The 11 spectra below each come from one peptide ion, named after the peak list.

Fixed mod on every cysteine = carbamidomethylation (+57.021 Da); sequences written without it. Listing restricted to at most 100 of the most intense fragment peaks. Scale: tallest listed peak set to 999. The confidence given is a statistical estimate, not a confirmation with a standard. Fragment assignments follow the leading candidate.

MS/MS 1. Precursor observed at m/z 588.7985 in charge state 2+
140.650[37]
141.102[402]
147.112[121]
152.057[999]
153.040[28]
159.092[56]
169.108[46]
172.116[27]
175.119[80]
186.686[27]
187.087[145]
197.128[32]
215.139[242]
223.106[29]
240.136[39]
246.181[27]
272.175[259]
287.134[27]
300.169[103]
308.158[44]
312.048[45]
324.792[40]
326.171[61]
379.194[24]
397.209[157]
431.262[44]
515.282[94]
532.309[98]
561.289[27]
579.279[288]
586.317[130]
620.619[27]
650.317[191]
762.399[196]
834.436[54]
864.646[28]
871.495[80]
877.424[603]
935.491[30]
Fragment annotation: y1 +K 147.112; y2 +V 246.181; y4 +GQ 431.262; y5 +T 532.309; y7 +TE 762.399; y8 +D 877.424; b2 +LW 300.169; y5-17 515.282; a2 272.175; int(TGQ) 287.134; imm W 159.092
Candidates, best first:
  LWDTETGQVK [99%]
Molecular formula: C52H81N13O18

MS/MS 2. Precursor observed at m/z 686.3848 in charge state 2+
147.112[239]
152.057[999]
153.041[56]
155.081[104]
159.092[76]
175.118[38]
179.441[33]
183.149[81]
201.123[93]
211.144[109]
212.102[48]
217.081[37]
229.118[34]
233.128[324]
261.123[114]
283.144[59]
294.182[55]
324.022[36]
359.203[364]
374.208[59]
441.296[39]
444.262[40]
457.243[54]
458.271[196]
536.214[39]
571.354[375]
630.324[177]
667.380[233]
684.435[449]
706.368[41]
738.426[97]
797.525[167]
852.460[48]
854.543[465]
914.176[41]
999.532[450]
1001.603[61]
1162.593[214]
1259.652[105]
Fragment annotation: y1 +R 175.118; y3 +PS 359.203; y4 +V 458.271; y5 +I 571.354; y6 +I 684.435; y7 +L 797.525; y8 +G 854.543; y9 +F 1001.603; b2 +SE 217.081
Candidates, best first:
  SEGPFGLIIVPSR [99%]
Molecular formula: C63H102N16O18

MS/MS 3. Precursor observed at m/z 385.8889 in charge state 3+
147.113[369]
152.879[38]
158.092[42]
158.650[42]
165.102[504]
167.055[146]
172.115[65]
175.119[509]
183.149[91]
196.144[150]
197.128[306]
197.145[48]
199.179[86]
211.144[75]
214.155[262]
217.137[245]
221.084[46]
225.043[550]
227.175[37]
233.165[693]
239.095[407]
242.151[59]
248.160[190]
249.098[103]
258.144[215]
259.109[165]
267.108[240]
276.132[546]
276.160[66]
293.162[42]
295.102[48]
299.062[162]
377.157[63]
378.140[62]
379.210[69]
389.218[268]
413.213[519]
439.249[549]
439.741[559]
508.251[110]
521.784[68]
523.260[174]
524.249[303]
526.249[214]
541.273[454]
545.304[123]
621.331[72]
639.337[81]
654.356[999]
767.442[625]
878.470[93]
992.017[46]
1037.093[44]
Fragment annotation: y1 +K 147.113; y3 +HE 413.213; y4 +Q 541.273; y5 +I 654.356; y6 +I 767.442; y8^2 +FQ 521.784; b3 +LFQ 389.218; y2-18 258.144; y4-18 523.260; y4-17 524.249; y7-17 878.470; y7-18^2 439.249; y7-17^2 439.741; a2 233.165; int(II-28) 199.179; int(QI-28) 214.155; int(II) 227.175; int(QI) 242.151; int(HE-18) 249.098; int(HE) 267.108; int(FQ) 276.132; int(IQH) 379.210; int(IQHE) 508.251
Candidates, best first:
  LFQIIQHEK [99%]
Molecular formula: C54H86N14O14

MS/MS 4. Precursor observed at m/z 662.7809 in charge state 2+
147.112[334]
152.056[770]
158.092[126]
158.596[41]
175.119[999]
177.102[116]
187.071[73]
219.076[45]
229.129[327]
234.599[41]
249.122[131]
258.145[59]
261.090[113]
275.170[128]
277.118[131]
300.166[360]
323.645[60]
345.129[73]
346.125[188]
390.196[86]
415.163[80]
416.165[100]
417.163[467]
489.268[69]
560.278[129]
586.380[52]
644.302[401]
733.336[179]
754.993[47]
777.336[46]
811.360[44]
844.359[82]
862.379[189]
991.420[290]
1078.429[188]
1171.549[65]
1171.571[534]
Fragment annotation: y1 +K 147.112; y2 +Q 275.170; y3 +D 390.196; y4 +V 489.268; y6 +DE 733.336; y7 +E 862.379; y8 +E 991.420; b2 +AD 187.071; y2-17 258.145; y7-18 844.359
Candidates, best first:
  ADFEEDEVDQK [99%]
Molecular formula: C55H81N13O25

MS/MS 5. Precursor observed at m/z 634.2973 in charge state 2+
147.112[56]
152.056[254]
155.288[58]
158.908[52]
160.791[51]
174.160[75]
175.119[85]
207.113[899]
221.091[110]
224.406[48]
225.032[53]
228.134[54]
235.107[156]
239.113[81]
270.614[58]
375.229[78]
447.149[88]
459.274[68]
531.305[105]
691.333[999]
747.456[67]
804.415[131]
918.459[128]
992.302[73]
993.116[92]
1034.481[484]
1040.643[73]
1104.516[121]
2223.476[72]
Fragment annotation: y1 +R 175.119; y4 +AWV 531.305; y5 +C 691.333; y6 +I 804.415; y7 +N 918.459; y9 +GE 1104.516; b2 +YG 221.091; b4-17 447.149
Candidates, best first:
  YGENICAWVR [99%]
Molecular formula: C56H82N16O16S

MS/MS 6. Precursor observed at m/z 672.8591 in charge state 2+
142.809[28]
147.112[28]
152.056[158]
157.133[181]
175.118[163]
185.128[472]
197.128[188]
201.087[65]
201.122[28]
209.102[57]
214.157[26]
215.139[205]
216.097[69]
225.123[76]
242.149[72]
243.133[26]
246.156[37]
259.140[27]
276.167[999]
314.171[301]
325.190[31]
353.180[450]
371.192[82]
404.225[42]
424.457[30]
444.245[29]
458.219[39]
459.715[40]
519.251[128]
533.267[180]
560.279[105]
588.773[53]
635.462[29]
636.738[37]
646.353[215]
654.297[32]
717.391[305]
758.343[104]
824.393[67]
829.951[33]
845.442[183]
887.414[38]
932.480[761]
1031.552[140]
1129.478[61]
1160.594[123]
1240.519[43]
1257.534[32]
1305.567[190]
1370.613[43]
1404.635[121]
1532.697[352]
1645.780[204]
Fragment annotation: y1 +R 175.118; y2 +T 276.167; y3 +Q 404.225; y4 +E 533.267; y5 +I 646.353; y6 +A 717.391; y7 +Q 845.442; y8 +S 932.480; y9 +V 1031.552; y10 +E 1160.594; b2 +IA 185.128; b3 +E 314.171; y2-17 259.140; a2 157.133; int(AE) 201.087; int(IE-28) 215.139; int(SQ) 216.097; int(IE-18) 225.123; int(IE) 243.133; int(IEQ-18) 353.180; int(IEQ) 371.192
Candidates, best first:
  IAEVSQAIEQTR [99%]
Molecular formula: C56H97N17O21

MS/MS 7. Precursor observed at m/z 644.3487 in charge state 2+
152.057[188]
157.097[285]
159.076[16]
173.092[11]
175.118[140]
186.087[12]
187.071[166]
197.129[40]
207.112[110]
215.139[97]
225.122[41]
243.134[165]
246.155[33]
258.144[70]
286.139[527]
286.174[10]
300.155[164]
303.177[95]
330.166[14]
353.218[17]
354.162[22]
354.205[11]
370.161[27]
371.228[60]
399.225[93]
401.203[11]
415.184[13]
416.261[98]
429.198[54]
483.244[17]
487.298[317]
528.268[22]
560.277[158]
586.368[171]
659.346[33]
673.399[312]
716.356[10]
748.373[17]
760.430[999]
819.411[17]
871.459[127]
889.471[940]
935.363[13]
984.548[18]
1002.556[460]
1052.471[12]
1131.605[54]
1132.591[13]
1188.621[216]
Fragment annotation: y1 +R 175.118; y2 +Q 303.177; y3 +L 416.261; y4 +A 487.298; y5 +V 586.368; y6 +S 673.399; y7 +S 760.430; y8 +E 889.471; y9 +L 1002.556; y10 +E 1131.605; y11 +G 1188.621; b2 +VG 157.097; b3 +E 286.139; b4 +L 399.225; b5 +E 528.268; y8-18 871.459; y9-18 984.548; a3 258.144; a4 371.228; int(GE-28) 159.076; int(GE) 187.071; int(EL-28) 215.139; int(EL-18) 225.122; int(EL) 243.134; int(GEL) 300.155; int(LES) 330.166; int(GELE) 429.198
Candidates, best first:
  VGELESSVALQR [99%]
Molecular formula: C54H94N16O20

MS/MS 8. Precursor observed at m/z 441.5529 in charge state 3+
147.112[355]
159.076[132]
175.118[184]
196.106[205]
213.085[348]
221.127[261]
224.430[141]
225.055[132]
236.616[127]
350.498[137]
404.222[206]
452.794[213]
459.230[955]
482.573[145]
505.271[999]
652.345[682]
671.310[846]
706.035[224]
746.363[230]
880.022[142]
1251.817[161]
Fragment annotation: y1 +R 175.118; y3 +QT 404.222; y4 +T 505.271; y5 +F 652.345; b5 459.230; b7 +PD 671.310; int(AS) 159.076; int(PD) 213.085
Candidates, best first:
  SRGASPDFTQTR [90%]
Molecular formula: C54H87N19O20

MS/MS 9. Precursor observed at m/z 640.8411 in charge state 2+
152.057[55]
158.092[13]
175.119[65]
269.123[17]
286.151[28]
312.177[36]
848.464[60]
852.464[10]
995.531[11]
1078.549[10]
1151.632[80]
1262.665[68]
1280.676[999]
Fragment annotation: y1 +R 175.119; y8 848.464; y9 +F 995.531; y10 +R 1151.632; b2 +ER 286.151; y1-17 158.092; b2-17 269.123; precursor 1280.676
Candidates, best first:
  ERFPTFGSALR [90%]
Molecular formula: C58H89N17O16

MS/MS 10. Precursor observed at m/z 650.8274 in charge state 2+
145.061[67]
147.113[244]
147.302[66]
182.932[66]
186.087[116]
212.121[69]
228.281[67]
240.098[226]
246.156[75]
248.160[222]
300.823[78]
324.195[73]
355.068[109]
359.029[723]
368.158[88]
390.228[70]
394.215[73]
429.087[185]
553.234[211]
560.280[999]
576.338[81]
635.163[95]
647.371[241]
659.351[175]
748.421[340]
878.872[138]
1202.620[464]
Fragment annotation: y1 +K 147.113; y2 +T 248.160; y6 576.338; y7 +A 647.371; y7^2 324.195; y8 +T 748.421; b2 +[-17.0265]-QQ 240.098; b3 +Q 368.158; b5 +NA 553.234
Candidates, best first:
  [-17.0265]-QQQNATAGSLATK [99%]
Molecular formula: C53H89N17O21

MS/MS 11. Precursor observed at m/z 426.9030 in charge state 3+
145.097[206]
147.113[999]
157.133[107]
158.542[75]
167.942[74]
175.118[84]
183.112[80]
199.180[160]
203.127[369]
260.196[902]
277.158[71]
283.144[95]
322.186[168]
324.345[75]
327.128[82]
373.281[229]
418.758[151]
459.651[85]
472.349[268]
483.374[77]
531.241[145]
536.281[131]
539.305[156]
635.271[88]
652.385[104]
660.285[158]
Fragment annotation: y1 +K 147.113; y2 +L 260.196; y3 +L 373.281; y4 +V 472.349; b5 531.241; b6 +E 660.285; a2 145.097
Candidates, best first:
  TAKDDEFVLLK [99%]
Molecular formula: C58H95N13O19

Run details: Taxon: Caenorhabditis elegans. enzyme=trypsin. Measurements were performed with Q Exactive as the instrument. Note that fragments of known charge are reported as if singly charged.